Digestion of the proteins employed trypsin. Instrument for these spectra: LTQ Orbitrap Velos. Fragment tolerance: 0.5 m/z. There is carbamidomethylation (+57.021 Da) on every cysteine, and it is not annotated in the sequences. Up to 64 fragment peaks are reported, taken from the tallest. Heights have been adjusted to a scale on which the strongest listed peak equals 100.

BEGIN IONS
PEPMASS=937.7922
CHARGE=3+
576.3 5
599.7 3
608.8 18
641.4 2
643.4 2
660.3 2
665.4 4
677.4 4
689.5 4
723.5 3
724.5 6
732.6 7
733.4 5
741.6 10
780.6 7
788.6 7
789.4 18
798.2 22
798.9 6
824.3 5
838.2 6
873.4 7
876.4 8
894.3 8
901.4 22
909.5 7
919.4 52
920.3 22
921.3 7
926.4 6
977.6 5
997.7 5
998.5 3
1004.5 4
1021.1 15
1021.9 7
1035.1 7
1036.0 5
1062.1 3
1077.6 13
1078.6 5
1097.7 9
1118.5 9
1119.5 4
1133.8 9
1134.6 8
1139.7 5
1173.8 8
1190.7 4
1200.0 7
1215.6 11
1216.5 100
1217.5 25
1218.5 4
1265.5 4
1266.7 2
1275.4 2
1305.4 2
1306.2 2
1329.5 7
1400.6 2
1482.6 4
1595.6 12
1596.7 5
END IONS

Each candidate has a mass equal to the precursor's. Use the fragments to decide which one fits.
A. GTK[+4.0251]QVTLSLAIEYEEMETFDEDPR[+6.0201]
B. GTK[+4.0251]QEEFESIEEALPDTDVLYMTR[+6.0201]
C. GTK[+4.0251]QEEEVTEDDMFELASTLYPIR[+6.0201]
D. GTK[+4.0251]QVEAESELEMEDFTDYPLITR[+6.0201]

Answer B: GTK[+4.0251]QEEFESIEEALPDTDVLYMTR[+6.0201].

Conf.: 99%
Annotated peaks: y4 = 576.3; y8 = 1004.5; y10 = 1216.5; y10^2 = 608.8; y11 = 1329.5; y11^2 = 665.4; y12 = 1400.6; b6 = 677.4; b7 = 824.3; b13 = 1482.6; b13^2 = 741.6; b14 = 1595.6; b14^2 = 798.2; b19^2 = 1062.1; b20^2 = 1118.5; b21^2 = 1200.0; b6-NH3 = 660.3; b14-H2O^2 = 789.4; y10 M+1 = 1217.5; b14 M+1 = 1596.7